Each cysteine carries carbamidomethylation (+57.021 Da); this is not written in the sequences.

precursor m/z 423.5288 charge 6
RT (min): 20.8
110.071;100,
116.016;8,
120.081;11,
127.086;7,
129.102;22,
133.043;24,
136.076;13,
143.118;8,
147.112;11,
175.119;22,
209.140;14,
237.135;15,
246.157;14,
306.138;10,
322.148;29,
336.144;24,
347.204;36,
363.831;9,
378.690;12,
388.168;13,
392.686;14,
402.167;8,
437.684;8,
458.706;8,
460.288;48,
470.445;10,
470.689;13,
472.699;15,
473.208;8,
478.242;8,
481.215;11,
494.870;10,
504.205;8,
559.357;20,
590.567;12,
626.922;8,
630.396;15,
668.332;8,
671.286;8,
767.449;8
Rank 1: HVHCHLCCPDGHMQHAVLTAR
Probability correct: 0.99
Monoisotopic mass: 2535.1253 Da; Error: +1.5 ppm; Intensity explained: 65%; Precursor neutral mass: 2535.129 Da; Order not fixed by the main ion series: H1-V2, H3-H5, D10-H12, M13-Q14
Assignments: 110.071 immonium H | 133.043 immonium C(cam) | 175.119 y1+ | 209.140 a2+ | 237.135 b2+ | 246.157 y2+ | 336.144 b5++ | 347.204 y3+ | 392.686 b6++ | 460.288 y4+ | 472.699 b7++ | 473.208 b7++ isotope | 478.242 y13+++ | 504.205 b12+++ | 559.357 y5+ | 590.567 b14+++ | 630.396 y6+ | 668.332 y12++ | 671.286 b5+ | 767.449 y7+

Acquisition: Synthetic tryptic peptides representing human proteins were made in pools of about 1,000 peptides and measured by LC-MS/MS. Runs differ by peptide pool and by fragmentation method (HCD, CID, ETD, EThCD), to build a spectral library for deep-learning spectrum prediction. Experimental condition: run type: standard; material: synthetic tryptic peptide pool. The measurements used Orbitrap Fusion ETD as the mass spectrometer and HCD for fragmentation. Material: synthetic peptides.